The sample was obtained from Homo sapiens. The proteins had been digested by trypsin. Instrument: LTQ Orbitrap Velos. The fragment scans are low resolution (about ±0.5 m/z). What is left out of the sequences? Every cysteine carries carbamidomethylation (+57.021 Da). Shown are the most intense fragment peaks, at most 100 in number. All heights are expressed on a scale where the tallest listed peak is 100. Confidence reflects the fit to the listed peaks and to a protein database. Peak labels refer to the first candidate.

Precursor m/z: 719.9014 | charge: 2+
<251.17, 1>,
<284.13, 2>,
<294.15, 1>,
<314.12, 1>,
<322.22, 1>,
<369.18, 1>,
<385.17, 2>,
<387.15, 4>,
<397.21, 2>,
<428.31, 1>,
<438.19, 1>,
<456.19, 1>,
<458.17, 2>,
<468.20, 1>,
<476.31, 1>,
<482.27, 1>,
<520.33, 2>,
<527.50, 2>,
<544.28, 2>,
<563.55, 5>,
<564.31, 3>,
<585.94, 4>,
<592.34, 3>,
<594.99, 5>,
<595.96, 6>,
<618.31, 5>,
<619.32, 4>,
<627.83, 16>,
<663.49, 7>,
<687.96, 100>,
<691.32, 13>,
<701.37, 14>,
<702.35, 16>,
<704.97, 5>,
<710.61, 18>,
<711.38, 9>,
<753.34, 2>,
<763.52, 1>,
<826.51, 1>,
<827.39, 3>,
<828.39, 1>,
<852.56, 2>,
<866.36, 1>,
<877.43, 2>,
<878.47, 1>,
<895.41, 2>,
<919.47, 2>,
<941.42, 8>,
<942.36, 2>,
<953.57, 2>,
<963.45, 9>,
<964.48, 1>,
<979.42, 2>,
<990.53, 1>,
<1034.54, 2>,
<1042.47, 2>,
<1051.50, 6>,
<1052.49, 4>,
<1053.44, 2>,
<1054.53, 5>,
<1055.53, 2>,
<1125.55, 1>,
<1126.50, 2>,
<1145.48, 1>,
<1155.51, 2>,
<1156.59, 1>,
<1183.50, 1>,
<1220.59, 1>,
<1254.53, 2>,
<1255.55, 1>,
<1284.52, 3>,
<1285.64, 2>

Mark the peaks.
y3 at 397.21, y5 at 691.32, y6 at 827.39, y7 at 941.42, y8 at 1054.53, y9 2+ at 592.34, y10 2+ at 627.83, y11 2+ at 663.49, b11 at 1284.52, b8-H2O at 877.43, parent-H2O 2+ at 710.61, y6 13C at 828.39, y7 13C at 942.36, y8 13C at 1055.53, b11 13C at 1285.64

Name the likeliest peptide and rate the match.
LAAELNK[Label:13C(6)15N(2)]FM[Oxidation]LEK[Label:13C(6)15N(2)]
Reliability: 0.99
Alternative assignments: nothing close